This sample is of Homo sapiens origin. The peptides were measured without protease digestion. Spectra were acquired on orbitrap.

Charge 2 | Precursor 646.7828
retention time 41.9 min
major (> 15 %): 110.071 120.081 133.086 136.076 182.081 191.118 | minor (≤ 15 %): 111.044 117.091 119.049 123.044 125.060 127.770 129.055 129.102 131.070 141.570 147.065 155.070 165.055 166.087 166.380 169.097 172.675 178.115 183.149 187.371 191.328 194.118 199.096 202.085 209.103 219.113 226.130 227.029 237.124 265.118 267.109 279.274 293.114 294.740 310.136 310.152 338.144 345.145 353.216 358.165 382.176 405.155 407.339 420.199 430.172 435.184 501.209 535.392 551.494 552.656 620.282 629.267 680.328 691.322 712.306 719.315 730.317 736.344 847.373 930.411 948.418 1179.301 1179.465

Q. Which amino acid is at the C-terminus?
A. Tyrosine (Y)

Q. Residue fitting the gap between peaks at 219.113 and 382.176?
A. gap=163.063; residue=tyrosine (Y); residue mass=163.063

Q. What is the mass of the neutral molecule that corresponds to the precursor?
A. That works out to 1291.551 Da: (m/z − 1.00728) × 2.

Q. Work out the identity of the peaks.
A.
- y1 +Y, 182.081
- y2 +Y, 345.145
- b2 +AF, 219.113
- b3 +Y, 382.176
- b6 +EHA, 719.315
- b7 +Q, 847.373
- b8 +T, 948.418
- b8-H2O, 930.411
- a2, 191.118
- a6, 691.322
- int. HA, 209.103
- int. TY-CO, 237.124
- int. TY, 265.118
- int. EH, 267.109
- int. YE, 293.114
- int. EHA, 338.144
- int. YEH, 430.172
- int. YEHA, 501.209
- immonium H, 110.071
- immonium F, 120.081
- immonium Y, 136.076

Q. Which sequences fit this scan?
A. AFYEHAQTYY
Estimated confidence: secure
Lower-ranked matches: none in contention

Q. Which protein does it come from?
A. Trafficking protein particle complex subunit 11 (TRAPPC11, Q7Z392), residues 191 to 200.